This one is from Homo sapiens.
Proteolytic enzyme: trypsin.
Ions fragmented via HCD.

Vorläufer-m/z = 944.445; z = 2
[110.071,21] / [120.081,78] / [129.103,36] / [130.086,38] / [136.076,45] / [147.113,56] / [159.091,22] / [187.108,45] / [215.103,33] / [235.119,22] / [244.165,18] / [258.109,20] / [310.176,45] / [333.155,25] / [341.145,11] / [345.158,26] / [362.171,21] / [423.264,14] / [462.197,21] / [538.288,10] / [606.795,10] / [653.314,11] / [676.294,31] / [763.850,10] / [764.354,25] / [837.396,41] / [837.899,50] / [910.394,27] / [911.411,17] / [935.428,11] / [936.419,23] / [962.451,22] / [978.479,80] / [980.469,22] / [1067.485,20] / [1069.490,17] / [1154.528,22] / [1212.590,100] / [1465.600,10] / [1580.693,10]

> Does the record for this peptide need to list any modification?
No, none.

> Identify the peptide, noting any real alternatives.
{"DVFGQEPHPVEDDLYK": "very high"}

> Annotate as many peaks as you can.
  147.113 y(1)
  310.176 y(2)
  423.264 y(3)
  538.288 y(4)
  653.314 y(5)
  978.479 y(8)
  1212.590 y(10)
  606.795 y(10)^2+
  837.396 y(14)^2+
  215.103 b(2)
  362.171 b(3)
  676.294 b(6)
  129.103 y(1)-H2O
  130.086 y(1)-NH3
  764.354 y(6)-H2O
  187.108 a(2)
  935.428 prec-H2O^2+
  235.119 internal PH
  258.109 internal QE
  333.155 internal FGQ
  462.197 internal FGQE
  110.071 H immonium
  120.081 F immonium
  136.076 Y immonium
  837.899 y(14)^2+ isotope

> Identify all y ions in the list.
y1, y2, y3, y4, y5, y8, y10 and y14.

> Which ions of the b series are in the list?
b2, b3 and b6.

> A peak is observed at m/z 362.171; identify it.
Peak at m/z 362.171, assigned b(3): the first 3 residues (DVF), charge 1+.